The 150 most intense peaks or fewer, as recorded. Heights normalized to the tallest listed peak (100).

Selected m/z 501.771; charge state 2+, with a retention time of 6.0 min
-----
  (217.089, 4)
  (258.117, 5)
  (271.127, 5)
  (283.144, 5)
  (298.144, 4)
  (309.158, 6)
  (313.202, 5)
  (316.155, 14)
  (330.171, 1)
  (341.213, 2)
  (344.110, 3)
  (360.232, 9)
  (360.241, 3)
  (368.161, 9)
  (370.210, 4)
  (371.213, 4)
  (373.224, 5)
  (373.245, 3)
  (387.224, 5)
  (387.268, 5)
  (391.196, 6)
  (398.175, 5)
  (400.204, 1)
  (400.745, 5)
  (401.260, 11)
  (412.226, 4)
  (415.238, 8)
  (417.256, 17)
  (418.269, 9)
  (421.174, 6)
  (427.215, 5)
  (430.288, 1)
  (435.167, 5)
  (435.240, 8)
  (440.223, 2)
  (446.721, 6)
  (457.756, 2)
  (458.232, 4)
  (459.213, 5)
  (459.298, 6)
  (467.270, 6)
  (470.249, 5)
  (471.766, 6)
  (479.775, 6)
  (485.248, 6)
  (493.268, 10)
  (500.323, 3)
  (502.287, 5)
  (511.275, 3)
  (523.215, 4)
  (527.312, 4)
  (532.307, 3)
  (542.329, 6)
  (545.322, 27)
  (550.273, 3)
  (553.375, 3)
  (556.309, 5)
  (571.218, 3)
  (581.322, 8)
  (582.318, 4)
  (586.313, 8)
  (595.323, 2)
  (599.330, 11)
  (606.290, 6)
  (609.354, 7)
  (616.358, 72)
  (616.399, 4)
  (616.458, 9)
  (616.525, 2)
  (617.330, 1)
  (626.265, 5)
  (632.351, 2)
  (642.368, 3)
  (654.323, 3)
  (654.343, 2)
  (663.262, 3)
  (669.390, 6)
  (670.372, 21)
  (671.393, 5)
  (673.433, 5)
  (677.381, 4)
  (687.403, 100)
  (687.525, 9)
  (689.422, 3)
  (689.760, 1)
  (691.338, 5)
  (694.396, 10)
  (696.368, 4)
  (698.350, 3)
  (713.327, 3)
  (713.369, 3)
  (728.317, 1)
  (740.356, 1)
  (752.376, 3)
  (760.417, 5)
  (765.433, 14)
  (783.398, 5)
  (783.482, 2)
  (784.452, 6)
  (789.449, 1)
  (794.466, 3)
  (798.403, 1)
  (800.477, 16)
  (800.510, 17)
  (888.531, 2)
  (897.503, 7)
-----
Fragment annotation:
y2 +K[+57.0215]R: 360.232
y3 +G: 417.256
y4 +Q: 545.322
y5 +A: 616.358
y6 +A: 687.403
y7 +L: 800.477
y7^2: 400.745
b3 +DSL: 316.155
b5 +AA: 458.232
y4-H2O: 527.312
y5-NH3: 599.330
y6-NH3: 670.372
b3-H2O: 298.144
b5-H2O: 440.223
prec-NH3^2: 493.268
Sequences that fit:
  DSLAAQGK[+57.0215]R (confidence 75%)
  something unlisted (confidence 25%)

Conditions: Sample: Arabidopsis thaliana. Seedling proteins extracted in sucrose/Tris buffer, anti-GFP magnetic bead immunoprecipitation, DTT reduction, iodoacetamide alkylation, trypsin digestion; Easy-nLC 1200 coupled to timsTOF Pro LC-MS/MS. Recorded for this sample: material: seedlings; time: 10 days; extract: anti-GFP immunoprecipitation. Proteolysis was carried out with trypsin. MS instrument: timsTOF Pro | fragmentation: CID.